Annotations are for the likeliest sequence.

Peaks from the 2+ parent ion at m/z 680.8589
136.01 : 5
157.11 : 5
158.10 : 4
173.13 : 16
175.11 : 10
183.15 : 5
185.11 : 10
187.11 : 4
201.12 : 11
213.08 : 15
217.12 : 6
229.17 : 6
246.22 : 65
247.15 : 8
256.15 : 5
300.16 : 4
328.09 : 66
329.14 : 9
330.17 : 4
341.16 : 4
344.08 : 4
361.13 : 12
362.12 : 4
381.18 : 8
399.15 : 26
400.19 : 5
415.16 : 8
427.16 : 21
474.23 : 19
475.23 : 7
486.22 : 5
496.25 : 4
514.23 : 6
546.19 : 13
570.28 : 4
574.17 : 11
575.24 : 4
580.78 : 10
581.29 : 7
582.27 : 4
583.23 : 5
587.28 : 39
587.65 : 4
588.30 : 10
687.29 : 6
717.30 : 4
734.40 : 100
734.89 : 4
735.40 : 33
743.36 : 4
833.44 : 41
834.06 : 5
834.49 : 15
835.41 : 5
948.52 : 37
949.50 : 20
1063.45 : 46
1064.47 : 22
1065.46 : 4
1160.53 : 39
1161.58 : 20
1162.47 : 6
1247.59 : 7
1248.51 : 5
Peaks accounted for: 157.11: y1-H2O, 173.13: a2, 175.11: y1, 183.15: b2-H2O, 201.12: b2, 229.17: y2-NH3, 246.22: y2, 344.08: y3-NH3, 361.13: y3, 474.23: y4, 475.23: y4 iso1, 570.28: y5-NH3, 580.78: y10++, 587.28: y5, 717.30: y6-NH3, 734.40: y6, 833.44: y7, 948.52: y8, 949.50: y8 iso1, 1063.45: y9, 1064.47: y9 iso1, 1160.53: y10, 1161.58: y10 iso1, 1247.59: y11, 1248.51: y11 iso1
Candidate sequences:
1) ISPDDVFLLDAR	99%
Mods: none
Molecular formula: C61H97N15O20
Mass error: -0.1 ppm
Explained intensity: 60%
Backbone bonds with an ion: 11 of 11
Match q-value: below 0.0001
Protein: Methylthioribulose 1-phosphate dehydratase (Tery_4305, Q10WS4)
Location: 87-98
Neutral mass: 1359.703 Da
Order taken from the database: none

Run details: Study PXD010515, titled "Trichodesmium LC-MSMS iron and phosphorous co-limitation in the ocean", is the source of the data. The biological material was derived from Trichodesmium erythraeum IMS101. Conditions of this sample: strain: IMS101. Proteolysis: trypsin. Instrument | Orbitrap Fusion. Expect fragment mass errors of up to 0.5 m/z.